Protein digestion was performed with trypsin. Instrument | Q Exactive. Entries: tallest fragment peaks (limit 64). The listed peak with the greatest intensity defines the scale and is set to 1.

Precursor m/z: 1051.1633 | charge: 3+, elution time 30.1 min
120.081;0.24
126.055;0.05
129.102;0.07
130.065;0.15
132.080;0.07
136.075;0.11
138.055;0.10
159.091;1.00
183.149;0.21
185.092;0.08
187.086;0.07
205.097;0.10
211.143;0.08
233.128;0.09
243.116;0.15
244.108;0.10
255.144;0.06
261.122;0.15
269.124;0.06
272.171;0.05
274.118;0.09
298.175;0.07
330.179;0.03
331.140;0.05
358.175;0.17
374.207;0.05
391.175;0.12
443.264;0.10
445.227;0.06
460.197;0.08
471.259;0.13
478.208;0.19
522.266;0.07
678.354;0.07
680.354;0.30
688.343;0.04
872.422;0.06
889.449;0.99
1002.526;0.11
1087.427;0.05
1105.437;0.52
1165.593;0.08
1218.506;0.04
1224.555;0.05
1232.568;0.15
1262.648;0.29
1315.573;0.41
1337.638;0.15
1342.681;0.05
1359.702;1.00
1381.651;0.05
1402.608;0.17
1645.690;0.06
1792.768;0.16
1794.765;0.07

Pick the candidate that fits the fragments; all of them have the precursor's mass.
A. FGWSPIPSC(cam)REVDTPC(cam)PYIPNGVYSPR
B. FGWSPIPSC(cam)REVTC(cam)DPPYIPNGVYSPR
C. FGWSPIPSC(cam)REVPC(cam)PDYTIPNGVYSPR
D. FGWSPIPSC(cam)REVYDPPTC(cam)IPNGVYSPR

Chosen: B (FGWSPIPSC(cam)REVTC(cam)DPPYIPNGVYSPR).

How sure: near certain, 99%
Assigned peaks:
* 272.171 = y2
* 522.266 = y4
* 678.354 = y6
* 889.449 = y8
* 445.227 = y8²⁺
* 1002.526 = y9
* 1165.593 = y10
* 1262.648 = y11
* 1359.702 = y12
* 680.354 = y12²⁺
* 1232.568 = y21²⁺
* 1337.638 = y23²⁺
* 205.097 = b2
* 391.175 = b3
* 478.208 = b4
* 688.343 = b6
* 872.422 = b8
* 1792.768 = b15
* 255.144 = y2-NH3
* 1342.681 = y12-NH3
* 187.086 = b2-H2O
* 460.197 = b4-H2O
* 183.149 = internal-PI-CO
* 185.092 = internal-SP
* 211.143 = internal-PI
* 233.128 = internal-PY-CO
* 244.108 = internal-GW
* 261.122 = internal-PY
* 269.124 = internal-PNG
* 274.118 = internal-WS
* 298.175 = internal-SPI
* 331.140 = internal-GWS
* 358.175 = internal-PPY
* 374.207 = internal-PYI
* 471.259 = internal-PPYI
* 120.081 = imm(F)
* 136.075 = imm(Y)
* 159.091 = imm(W)